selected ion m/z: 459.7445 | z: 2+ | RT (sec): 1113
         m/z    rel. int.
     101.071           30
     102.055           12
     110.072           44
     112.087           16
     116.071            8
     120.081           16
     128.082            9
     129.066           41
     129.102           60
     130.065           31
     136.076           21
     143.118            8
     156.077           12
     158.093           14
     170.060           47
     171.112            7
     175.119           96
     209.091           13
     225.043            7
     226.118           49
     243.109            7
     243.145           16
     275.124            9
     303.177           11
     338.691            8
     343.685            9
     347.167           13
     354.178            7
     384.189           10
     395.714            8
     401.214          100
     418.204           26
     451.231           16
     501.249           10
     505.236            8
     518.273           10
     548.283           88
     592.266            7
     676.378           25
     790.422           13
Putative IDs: {"GANKFPER": "99%"}
Molecular formula: C40H63N13O12
Calculated mass: 917.4719 Da
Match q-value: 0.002
Observed mass: 917.474 Da
Fragment annotation: a2 (101.071); E immonium (102.055); R-NH3 immonium (112.087); F immonium (120.081); b2 (129.066); y1-NH3 (158.093); y1 (175.119); b3 (243.109); internal NK (243.145); y5++ (338.691); b4-NH3 (354.178); y3-NH3 (384.189); y6++ (395.714); y3 (401.214); parent-NH3++ (451.231); b5-NH3 (501.249); b5 (518.273); y4 (548.283); y5 (676.378); y6 (790.422)

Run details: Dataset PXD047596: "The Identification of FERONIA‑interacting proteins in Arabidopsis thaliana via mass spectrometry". The sample analysed here came from Arabidopsis thaliana. The protease here was trypsin. The fragmentation method was HCD, and the measurements were made on Q Exactive HF-X.